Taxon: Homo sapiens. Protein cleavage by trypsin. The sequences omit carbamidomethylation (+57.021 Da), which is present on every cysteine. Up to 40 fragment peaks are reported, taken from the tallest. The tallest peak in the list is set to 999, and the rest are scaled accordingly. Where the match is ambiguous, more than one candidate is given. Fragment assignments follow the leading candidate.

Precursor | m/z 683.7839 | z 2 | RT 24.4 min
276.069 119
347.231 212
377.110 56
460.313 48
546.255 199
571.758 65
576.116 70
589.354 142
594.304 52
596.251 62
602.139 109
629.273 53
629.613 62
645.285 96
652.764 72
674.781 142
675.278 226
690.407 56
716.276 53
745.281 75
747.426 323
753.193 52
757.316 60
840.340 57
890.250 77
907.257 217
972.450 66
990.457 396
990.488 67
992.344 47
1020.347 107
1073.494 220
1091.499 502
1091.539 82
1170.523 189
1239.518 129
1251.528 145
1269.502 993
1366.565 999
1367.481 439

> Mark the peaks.
y3+ at 347.231, y4+ at 460.313, y5+ at 589.354, y6+ at 690.407, y7+ at 747.426, y8+ at 990.457, y9+ at 1091.499, y9++ at 546.255, y10+ at 1251.528, b2+ at 276.069, b3+ at 377.110, b7+ at 907.257, b8+ at 1020.347, y8-H2O+ at 972.450, y9-H2O+ at 1073.494, b4-H2O+ at 602.139, a8+ at 992.344, parent-H2O++ at 674.781, parent-NH3++ at 675.278, parent+ at 1366.565

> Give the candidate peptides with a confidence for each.
1. DCTY[Phospho]GTEIISK, probability 99%

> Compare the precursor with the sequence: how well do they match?
Compared with the calculated m/z (683.7835), the error amounts to +0.7 ppm.

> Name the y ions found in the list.
y3, y4, y5, y6, y7, y8, y9 and y10.

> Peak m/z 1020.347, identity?
The peak at m/z 1020.347 is the ion b8+, which here means the first 8 residues (DCTYGTEI), charge 1+.

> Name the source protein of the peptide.
Tuftelin-interacting protein 11 (TFIP11, Q9UBB9), residues 444 to 454.